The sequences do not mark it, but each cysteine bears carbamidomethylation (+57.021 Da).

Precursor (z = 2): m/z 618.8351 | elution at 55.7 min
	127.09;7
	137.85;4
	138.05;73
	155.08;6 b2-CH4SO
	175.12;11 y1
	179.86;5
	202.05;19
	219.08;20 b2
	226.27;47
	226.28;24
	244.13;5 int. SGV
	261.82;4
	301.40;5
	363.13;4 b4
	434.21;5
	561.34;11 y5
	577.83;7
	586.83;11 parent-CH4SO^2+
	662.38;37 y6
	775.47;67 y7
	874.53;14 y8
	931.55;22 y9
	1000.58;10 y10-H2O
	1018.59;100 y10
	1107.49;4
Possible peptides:
#1 AM[+15.9949]SGVLTSSIVR: 0.99
Molecular formula: C51H93N15O18S
Calculated monoisotopic mass: 1235.6544 Da
Precursor mass error: +1.0 ppm
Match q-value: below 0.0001
From protein: DNA-directed RNA polymerase subunit beta'' (rpoC2, Q7PCJ6)
Location: 692-703
Organism: Chlamydomonas reinhardtii
Neutral mass: 1235.656 Da
Residues the ladder does not order: A1-M2, S8-V11

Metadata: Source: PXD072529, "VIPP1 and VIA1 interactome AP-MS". Species in the dataset: Synechocystis sp. PCC 6803 and Chlamydomonas reinhardtii. Conditions of this sample: extract: co-immunoprecipitation eluate, in-gel trypsin digest. Protein digestion was performed with trypsin. Precursor fragmentation: HCD.